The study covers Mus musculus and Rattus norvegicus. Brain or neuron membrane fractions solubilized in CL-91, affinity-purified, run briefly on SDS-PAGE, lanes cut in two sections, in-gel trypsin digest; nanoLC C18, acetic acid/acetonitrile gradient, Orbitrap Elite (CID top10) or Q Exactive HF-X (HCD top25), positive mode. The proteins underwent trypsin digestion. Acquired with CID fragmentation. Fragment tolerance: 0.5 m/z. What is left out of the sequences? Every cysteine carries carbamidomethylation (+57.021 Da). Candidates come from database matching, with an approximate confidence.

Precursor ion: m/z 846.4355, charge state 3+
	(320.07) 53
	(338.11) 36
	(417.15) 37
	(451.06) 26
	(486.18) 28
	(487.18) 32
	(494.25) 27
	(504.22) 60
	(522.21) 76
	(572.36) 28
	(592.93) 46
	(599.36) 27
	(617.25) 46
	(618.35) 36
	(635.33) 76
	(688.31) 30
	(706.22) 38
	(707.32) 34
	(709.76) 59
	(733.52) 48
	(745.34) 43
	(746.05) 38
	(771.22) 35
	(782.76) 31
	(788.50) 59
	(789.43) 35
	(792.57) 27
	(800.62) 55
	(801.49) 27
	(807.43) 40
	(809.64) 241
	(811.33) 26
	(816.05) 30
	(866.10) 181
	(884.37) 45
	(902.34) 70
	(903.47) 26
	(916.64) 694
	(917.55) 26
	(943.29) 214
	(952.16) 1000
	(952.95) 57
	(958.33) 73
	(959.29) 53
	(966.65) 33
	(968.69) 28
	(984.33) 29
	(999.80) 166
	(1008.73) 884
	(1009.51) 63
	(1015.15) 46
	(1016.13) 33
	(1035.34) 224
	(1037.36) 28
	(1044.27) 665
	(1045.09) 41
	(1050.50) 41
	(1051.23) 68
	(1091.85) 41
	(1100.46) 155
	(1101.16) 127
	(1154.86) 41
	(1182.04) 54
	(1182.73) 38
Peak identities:
* 338.11 = b(3)
* 504.22 = b(5)-H2O
* 522.21 = b(5)
* 635.33 = b(6)
* 745.34 = y(12)²⁺
* 807.43 = b(8)
* 809.64 = y(13)²⁺
* 866.10 = y(14)²⁺
* 916.64 = y(15)²⁺
* 943.29 = y(16)-H2O²⁺ or y(16)-NH3²⁺
* 952.16 = y(16)²⁺
* 966.65 = y(7)
* 999.80 = y(17)-H2O²⁺
* 1008.73 = y(17)²⁺
* 1035.34 = y(18)-H2O²⁺ or y(18)-NH3²⁺
* 1044.27 = y(18)²⁺
* 1100.46 = y(19)²⁺
Ranking:
1. SSYLALATLQAYASMHLFFQFK: near certain, 99%
Matched intensity: 71% | Observed mass: 2536.285 Da | Order not fixed by the main ion series: S1-Y3, A11-M15, H16-K22